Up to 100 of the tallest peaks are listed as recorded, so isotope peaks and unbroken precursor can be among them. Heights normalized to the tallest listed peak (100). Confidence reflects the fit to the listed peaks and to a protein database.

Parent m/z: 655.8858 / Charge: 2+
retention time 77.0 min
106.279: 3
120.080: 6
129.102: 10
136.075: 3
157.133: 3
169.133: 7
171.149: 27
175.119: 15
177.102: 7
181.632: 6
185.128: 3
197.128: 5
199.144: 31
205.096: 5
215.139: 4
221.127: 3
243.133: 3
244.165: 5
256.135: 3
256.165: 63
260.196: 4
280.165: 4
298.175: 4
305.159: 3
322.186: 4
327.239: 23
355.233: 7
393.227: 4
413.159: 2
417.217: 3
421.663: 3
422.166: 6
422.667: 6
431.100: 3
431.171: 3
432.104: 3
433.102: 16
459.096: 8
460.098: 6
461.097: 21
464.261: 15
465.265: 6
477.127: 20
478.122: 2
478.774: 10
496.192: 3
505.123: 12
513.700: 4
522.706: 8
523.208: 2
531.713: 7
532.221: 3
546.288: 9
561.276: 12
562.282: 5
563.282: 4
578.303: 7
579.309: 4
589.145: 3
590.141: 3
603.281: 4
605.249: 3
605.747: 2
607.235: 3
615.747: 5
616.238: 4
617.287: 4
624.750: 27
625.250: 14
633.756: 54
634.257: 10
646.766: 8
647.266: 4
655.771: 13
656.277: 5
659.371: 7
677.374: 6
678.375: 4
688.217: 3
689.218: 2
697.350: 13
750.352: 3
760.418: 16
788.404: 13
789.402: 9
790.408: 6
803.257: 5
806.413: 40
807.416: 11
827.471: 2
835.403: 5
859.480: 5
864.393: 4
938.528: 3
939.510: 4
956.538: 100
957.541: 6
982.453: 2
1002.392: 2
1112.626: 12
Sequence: VVGVPVTINGDLK
Probability correct: 99%
Modified residues: none
Theoretical neutral mass: 1309.7606 Da
Intensity explained: 37%
Bonds covered: 8 of 12
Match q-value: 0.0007
Order not shown by the fragments: N9-D11, L12-K13
Ions assigned:
y1-H2O	129.102
a2	171.149
b2	199.144
b3	256.165
y2	260.196
int. PVT-H2O	280.165
int. PVT	298.175
a4	327.239
b4	355.233
y9^2	478.774
y5	546.288
y6	659.371
y7	760.418
y8	859.480
y9-H2O	938.528
y9-NH3	939.510
y9	956.538
y9 M+1	957.541
y11	1112.626

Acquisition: The sample under study is from Arabidopsis thaliana. Sample conditions: genotype: DCS3 overexpression (HA tag); treatment: immunoprecipitation bait DCS3 (HA tag). Protease used: trypsin. MS2 spectra: HCD, acquired on Orbitrap Fusion.